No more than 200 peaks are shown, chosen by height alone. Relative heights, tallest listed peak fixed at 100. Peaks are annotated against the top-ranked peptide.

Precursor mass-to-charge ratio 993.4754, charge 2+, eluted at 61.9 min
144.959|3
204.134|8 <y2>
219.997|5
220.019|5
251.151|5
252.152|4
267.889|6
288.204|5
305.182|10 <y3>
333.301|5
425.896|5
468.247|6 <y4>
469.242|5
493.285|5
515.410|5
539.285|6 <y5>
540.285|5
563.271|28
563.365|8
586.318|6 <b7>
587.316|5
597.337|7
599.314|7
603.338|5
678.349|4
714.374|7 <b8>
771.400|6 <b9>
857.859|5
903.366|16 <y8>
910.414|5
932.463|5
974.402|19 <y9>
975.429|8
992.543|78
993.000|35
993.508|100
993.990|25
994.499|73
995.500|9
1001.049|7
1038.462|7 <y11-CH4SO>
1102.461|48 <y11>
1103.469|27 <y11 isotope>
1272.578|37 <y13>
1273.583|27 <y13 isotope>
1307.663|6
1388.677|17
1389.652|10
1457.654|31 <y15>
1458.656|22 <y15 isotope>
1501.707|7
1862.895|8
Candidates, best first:
* VATGSLGQGLGAAC[Carbamidomethyl]GM[Oxidation]AYTGK | 99%
Precursor mass error: +0.8 ppm
Protein match: Transketolase (TKT, P29401)
Position in protein: 120-140
Measured neutral mass: 1984.936 Da
Order not fixed by the main ion series: V1-L6, G11-A12, C14-M16, G20-K21

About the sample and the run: Source organism: Homo sapiens. Experimental condition: strain: NB4; material: cells; medium: RPMI-1640; method: label-free nanoLC-MS/MS, Q Exactive, Top10 HCD. Method used for fragmentation: HCD.